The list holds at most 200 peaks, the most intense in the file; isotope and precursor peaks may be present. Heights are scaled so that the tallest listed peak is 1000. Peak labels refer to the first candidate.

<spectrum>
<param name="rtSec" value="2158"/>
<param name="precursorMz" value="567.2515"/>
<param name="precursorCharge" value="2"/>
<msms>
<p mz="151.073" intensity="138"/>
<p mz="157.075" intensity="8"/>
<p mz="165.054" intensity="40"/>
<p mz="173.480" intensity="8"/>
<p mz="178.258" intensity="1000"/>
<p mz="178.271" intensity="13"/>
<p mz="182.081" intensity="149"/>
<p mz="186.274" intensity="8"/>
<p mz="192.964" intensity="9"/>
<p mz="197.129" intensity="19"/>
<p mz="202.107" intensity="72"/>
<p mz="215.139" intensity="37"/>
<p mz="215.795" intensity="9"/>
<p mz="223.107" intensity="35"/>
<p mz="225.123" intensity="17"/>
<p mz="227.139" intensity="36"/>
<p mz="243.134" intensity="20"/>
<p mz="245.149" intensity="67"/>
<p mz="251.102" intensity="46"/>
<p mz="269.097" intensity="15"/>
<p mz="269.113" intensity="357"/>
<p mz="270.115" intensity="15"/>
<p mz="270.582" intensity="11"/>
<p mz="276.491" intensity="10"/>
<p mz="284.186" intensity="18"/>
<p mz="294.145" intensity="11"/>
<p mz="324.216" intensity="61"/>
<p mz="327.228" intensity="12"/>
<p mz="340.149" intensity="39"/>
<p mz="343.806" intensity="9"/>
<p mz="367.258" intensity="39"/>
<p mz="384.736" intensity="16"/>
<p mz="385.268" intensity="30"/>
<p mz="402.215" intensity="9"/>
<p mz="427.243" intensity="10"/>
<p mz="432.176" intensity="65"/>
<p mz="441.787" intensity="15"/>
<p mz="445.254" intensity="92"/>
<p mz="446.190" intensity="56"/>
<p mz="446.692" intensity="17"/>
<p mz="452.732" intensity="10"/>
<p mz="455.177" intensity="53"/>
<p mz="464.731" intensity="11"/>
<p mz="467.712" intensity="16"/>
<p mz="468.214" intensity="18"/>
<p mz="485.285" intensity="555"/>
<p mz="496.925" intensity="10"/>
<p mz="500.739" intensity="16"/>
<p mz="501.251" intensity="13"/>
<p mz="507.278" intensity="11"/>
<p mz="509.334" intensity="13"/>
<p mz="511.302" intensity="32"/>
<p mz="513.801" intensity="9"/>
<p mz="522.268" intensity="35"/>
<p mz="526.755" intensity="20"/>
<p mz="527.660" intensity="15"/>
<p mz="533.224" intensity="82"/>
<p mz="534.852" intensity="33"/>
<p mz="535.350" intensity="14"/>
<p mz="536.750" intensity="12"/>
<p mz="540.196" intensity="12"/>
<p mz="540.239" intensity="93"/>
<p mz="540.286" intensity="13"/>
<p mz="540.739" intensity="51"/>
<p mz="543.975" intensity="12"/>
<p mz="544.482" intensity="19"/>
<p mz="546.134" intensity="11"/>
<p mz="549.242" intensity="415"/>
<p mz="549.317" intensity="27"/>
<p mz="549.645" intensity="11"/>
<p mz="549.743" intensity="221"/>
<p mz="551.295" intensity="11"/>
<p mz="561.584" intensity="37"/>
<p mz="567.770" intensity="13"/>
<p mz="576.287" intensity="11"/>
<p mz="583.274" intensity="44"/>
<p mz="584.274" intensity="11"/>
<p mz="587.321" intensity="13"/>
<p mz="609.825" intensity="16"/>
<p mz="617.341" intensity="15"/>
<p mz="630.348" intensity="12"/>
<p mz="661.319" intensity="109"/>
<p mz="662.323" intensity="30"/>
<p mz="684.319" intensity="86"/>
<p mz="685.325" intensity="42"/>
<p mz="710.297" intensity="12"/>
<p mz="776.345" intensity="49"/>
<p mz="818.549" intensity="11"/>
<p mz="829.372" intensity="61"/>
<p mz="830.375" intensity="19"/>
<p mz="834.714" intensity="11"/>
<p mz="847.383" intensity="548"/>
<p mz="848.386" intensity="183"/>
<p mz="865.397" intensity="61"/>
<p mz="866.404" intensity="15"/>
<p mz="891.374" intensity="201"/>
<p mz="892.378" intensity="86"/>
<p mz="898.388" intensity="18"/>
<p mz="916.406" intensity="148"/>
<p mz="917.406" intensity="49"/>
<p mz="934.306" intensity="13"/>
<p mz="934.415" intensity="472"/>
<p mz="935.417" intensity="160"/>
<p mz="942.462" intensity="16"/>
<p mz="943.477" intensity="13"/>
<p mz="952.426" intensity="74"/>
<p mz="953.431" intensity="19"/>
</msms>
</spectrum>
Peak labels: y(1) 182.081; a(2) 215.139; b(2)-H2O 225.123; b(2) 243.134; y(2)-H2O 251.102; y(2) 269.113; y(2) M+1 270.115; b(3)-H2O 340.149; y(3) 432.176; y(7)++ 446.190; y(7)++ M+1 446.692; b(4)-H2O 455.177; b(8)-H2O++ 467.712; b(8)-H2O++ M+1 468.214; y(4) 533.224; b(5)-H2O 583.274; b(5)-H2O M+1 584.274; y(5) 661.319; y(5) M+1 662.323; b(6)-H2O 684.319; b(6)-H2O M+1 685.325; y(6) 776.345; b(7)-H2O 847.383; b(7)-H2O M+1 848.386; b(7) 865.397; b(7) M+1 866.404; y(7) 891.374; y(7) M+1 892.378; b(8)-H2O 934.415; b(8)-H2O M+1 935.417; b(8) 952.426; b(8) M+1 953.431
Top candidate: EIDDKTYSY 0.99
PTMs: none
Chemical formula: C50H72N10O20
Monoisotopic mass: 1132.4924 Da
Mass error: -3.5 ppm
Bonds covered: 7 of 8
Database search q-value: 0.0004
From protein: Protein SLFN14 (SLFN14, P0C7P3)
Residues: 63-71
Measured neutral mass: 1132.488 Da
Order not fixed by the main ion series: E1-I2

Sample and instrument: The sample analysed here came from Homo sapiens. Keep in mind that nobody digested this sample with a protease before measuring it. Instrument: Orbitrap Fusion Lumos, CID.